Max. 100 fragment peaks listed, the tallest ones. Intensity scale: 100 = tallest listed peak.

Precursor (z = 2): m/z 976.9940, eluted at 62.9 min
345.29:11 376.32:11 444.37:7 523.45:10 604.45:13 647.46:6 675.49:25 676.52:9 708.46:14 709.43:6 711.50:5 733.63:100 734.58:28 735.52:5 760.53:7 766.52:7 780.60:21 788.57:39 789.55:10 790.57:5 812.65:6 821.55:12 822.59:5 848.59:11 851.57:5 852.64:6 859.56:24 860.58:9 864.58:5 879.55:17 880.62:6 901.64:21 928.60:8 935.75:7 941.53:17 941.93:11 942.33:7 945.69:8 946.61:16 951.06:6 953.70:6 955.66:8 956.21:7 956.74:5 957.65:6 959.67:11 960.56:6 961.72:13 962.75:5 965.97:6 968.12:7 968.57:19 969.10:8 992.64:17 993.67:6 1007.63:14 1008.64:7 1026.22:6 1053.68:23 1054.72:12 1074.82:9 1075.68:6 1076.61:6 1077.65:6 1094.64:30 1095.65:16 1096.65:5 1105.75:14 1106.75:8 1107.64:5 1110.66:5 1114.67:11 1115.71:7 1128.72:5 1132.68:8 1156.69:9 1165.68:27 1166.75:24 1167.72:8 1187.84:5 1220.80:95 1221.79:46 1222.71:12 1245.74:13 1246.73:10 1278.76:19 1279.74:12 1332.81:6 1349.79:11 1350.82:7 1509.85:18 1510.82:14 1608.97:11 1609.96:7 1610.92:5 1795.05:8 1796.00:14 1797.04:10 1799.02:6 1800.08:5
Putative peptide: [TMT6plex]-N[Deamidated]VC[Carbamidomethyl]ALASWLSNFQGR
Confidence in the match: 0.99
Other possibilities: none
Elemental formula: C83[13C]4H134N23[15N]O25S; Calculated mass: 1951.9777 Da; Intensity explained: 38%; Bond coverage: 9 of 14; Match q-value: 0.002; Source protein: Leucine-rich repeat transmembrane neuronal protein 1 (Lrrtm1, Q8K377); Stretches of unproven order: S10-R15
What each peak is: 345.29 b1+; 444.37 b2+; 604.45 b3+; 647.46 a4+; 675.49 b4+; 676.52 b4+ isotope; 708.46 y6+; 709.43 y6+ isotope; 760.53 a5+; 788.57 b5+; 789.55 b5+ isotope; 821.55 y7+; 822.59 y7+ isotope; 859.56 b6+; 860.58 b6+ isotope; 928.60 b7-H2O+; 946.61 b7+; 968.12 p-H2O++; 1007.63 y8+; 1008.64 y8+ isotope; 1094.64 y9+; 1095.65 y9+ isotope; 1114.67 b8-H2O+; 1132.68 b8+; 1165.68 y10+; 1166.75 y10+ isotope; 1245.74 b9+; 1246.73 b9+ isotope; 1278.76 y11+; 1279.74 y11+ isotope; 1349.79 y12+; 1350.82 y12+ isotope; 1509.85 y13+; 1510.82 y13+ isotope; 1608.97 y14+; 1609.96 y14+ isotope

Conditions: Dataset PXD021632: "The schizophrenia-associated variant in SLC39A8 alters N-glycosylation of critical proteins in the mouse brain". Sampled organism(s): Mus musculus. Sample conditions: material: cerebral cortex; time: adult; extract: N-glycopeptides (HILIC and multi-lectin enrichment, PNGase F deglycosylated); fraction: 15. Protease for the digest: trypsin. Instrument: Orbitrap Fusion Lumos (fragmentation by CID). Fragment masses are of low resolution, good to about 0.5 m/z.